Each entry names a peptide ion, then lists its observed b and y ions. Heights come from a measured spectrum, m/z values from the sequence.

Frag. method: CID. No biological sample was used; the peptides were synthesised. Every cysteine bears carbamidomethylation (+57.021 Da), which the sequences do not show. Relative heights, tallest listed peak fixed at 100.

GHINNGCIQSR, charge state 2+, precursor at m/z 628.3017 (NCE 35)
<peaks>
195.088=38 b2
262.151=10 y2
308.172=40 b3
390.210=79 y3
422.215=7 b4
503.294=10 y4
536.258=21 b5
593.279=7 b6
599.791=31 y10++
663.324=7 y5
720.346=33 y6
753.310=5 b7
834.389=21 y7
866.394=29 b8
948.432=100 y8
994.452=7 b9
1061.516=86 y9
1081.484=10 b10
</peaks>

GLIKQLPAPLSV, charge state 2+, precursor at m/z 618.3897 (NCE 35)
<peaks>
205.118=5 y2
284.197=2 b3
412.292=2 b4
415.255=55 y4
459.792=10 b9++
486.292=4 y5
516.334=13 b10++
533.337=6 y10++
540.350=5 b5
559.850=100 b11++
583.345=79 y6
589.879=3 y11++
653.434=75 b6
696.429=6 y7
750.487=5 b7
821.524=88 b8
824.488=6 y8
918.577=2 b9
952.583=8 y9
1031.661=15 b10
1118.693=2 b11
</peaks>

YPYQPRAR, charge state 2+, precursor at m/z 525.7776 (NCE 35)
<peaks>
175.119=11 y1
246.156=5 y2
250.159=2 y4++
261.123=19 b2
314.188=12 y5++
395.720=32 y6++
402.257=2 y3
424.187=10 b3
438.722=13 b7++
444.246=100 y7++
499.310=43 y4
552.245=10 b4
627.369=25 y5
790.432=14 y6
805.399=6 b6
876.436=13 b7
887.485=3 y7
</peaks>

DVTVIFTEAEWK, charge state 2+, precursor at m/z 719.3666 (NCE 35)
<peaks>
215.103=2 b2
316.150=7 b3
333.192=17 y2
415.219=26 b4
462.235=24 y3
528.303=40 b5
533.272=22 y4
612.319=19 y10++
661.853=3 y11++
662.314=26 y5
675.371=19 b6
763.362=39 y6
776.419=12 b7
905.461=10 b8
910.430=100 y7
976.499=23 b9
1023.515=87 y8
1105.541=20 b10
1122.583=15 y9
1223.631=18 y10
1291.620=17 b11
</peaks>

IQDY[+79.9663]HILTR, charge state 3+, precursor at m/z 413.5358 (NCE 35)
<peaks>
175.119=1 y1
242.150=8 b2
251.671=1 y4++
276.167=3 y2
320.200=2 y5++
357.177=8 b3
369.136=7 b5++
389.251=10 y3
425.678=2 b6++
441.715=31 y6++
499.229=100 y7++
502.335=5 y4
563.258=9 y8++
737.265=3 b5
</peaks>